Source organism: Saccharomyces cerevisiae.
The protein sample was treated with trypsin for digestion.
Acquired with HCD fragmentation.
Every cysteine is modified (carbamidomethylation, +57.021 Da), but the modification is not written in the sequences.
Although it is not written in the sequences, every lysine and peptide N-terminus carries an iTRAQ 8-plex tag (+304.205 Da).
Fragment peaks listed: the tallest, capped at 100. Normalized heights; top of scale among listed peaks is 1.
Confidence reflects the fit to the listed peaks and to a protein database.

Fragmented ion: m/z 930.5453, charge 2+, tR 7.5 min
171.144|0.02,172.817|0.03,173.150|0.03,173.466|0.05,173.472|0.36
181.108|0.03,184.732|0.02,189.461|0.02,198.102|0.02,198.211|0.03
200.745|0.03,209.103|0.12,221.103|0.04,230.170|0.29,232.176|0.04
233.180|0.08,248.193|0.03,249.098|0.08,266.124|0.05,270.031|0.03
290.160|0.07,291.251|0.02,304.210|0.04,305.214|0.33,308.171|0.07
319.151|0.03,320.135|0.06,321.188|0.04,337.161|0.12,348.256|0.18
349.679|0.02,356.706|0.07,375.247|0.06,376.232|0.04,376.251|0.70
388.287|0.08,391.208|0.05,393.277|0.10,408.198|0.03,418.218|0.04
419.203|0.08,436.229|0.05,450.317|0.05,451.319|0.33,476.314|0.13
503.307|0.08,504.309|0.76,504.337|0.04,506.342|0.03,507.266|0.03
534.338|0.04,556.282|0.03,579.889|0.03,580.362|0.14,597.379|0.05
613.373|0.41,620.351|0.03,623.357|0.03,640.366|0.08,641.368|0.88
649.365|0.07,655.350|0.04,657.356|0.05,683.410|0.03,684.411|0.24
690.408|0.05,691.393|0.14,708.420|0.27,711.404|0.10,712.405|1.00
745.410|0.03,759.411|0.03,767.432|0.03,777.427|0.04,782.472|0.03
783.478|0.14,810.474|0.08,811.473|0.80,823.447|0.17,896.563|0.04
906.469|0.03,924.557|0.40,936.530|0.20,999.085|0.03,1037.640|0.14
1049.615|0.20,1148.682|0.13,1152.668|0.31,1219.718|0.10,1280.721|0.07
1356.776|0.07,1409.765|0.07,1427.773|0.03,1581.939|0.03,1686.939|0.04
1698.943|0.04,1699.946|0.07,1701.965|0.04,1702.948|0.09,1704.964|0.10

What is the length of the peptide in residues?
11 amino acid residues.

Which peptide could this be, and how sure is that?
#1 AQHAVILDQEK, 99%

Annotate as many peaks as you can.
HA-CO internal	181.108
HA internal	209.103
QH internal	266.124
whole tag	305.214
HAV internal	308.171
QHA internal	337.161
a1	348.256
b1	376.251
QHAV internal	436.229
y1	451.319
a2	476.314
b2	504.309
y2	580.362
a3	613.373
b3-H2O	623.357
b3	641.368
a4	684.411
y3-H2O	690.408
y3-NH3	691.393
y3	708.420
b4	712.405
a5	783.478
b5	811.473
y4	823.447
a6	896.563
b6	924.557
y5	936.530
b7	1037.640
y6	1049.615
y7	1148.682
b8	1152.668
y8	1219.718
b9	1280.721
y9	1356.776
b10	1409.765

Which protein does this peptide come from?
Small ribosomal subunit protein eS25A (RPS25A, Q3E792), residues 36 to 46; the same sequence is also encoded elsewhere (other genes: 1).

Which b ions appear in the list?
b1, b2, b3, b4, b5, b6, b7, b8, b9 and b10.

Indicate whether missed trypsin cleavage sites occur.
No site was missed.

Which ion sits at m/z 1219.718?
m/z 1219.718 is y8: the last 8 residues (AVILDQEK), charge 1+.